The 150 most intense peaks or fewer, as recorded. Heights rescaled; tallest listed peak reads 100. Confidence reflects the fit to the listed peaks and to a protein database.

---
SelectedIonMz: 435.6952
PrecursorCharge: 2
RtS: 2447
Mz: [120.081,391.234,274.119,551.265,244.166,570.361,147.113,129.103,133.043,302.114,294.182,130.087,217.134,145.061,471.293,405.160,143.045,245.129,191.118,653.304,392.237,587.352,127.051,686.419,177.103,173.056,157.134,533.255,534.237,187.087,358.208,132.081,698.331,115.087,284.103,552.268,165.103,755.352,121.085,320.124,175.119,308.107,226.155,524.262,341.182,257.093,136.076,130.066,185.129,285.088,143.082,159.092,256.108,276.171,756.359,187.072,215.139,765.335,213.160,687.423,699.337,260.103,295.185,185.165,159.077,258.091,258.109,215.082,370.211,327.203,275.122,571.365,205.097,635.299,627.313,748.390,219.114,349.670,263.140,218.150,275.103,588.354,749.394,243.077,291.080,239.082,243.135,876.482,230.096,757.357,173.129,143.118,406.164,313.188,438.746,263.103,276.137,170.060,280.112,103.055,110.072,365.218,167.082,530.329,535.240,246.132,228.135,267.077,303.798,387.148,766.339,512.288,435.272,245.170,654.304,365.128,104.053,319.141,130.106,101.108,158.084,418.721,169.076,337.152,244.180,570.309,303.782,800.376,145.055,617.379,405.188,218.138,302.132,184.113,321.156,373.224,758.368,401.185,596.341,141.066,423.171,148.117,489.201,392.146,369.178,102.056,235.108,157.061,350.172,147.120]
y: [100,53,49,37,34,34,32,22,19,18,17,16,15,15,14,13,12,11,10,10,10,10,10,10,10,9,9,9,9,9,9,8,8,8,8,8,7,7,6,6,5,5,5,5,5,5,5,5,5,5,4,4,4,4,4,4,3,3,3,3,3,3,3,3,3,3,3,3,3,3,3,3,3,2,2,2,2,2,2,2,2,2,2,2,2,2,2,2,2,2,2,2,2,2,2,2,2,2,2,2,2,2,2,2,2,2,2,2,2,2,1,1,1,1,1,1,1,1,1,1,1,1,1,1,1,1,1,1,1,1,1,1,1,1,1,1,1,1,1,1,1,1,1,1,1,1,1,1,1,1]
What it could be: {"DGFC(cam)PFK": "99%"}
PTMs: carbamidomethylation on C4
Calculated mass: 869.3742 Da
Precursor error: +1.9 ppm
Matched intensity: 47%
Cleavages seen: 6 of 6
From protein: Uncharacterized protein LOC116299336 (LOC116299336, A0A6P8I9C2)
Location: 521-527
Residues the ladder does not order: none
Fragment assignments: 101.108 [immonium K] | 120.081 [immonium F] | 121.085 [immonium F iso1] | 129.103 [y1-H2O] | 130.087 [y1-NH3] | 130.106 [y1-H2O iso1] | 133.043 [immonium C(cam)] | 145.061 [a2] | 147.113 [y1] | 148.117 [y1 iso1] | 173.056 [b2] | 276.137 [y4++] | 276.171 [y2-H2O] | 294.182 [y2] | 295.185 [y2 iso1] | 302.114 [b3-H2O] | 320.124 [b3] | 349.670 [y5++] | 350.172 [y5++ iso1] | 365.128 [int(GFC(cam))] | 373.224 [y3-H2O] | 391.234 [y3] | 392.237 [y3 iso1] | 405.160 [int(FC(cam)P)] | 406.164 [int(FC(cam)P) iso1] | 533.255 [y4-H2O] | 534.237 [y4-NH3] | 535.240 [y4-NH3 iso1] | 551.265 [y4] | 552.268 [y4 iso1] | 698.331 [y5] | 699.337 [y5 iso1] | 755.352 [y6] | 756.359 [y6 iso1] | 757.357 [y6 iso2] | 758.368 [y6 iso3]
Probably mixed in: DWVLNPK, 2+, precursor 436.24. Ions: 244.166 [y2] | 358.208 [y3] | 401.185 [b3] | 471.293 [y4] | 570.361 [y5]

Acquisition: The sample derives from Actinia fragacea. Recorded for this sample: extract: SDT buffer protein extract, trypsin digest. Peptides were generated by digestion with trypsin. Mass spectrometer: Q Exactive HF. Fragmentation method: HCD.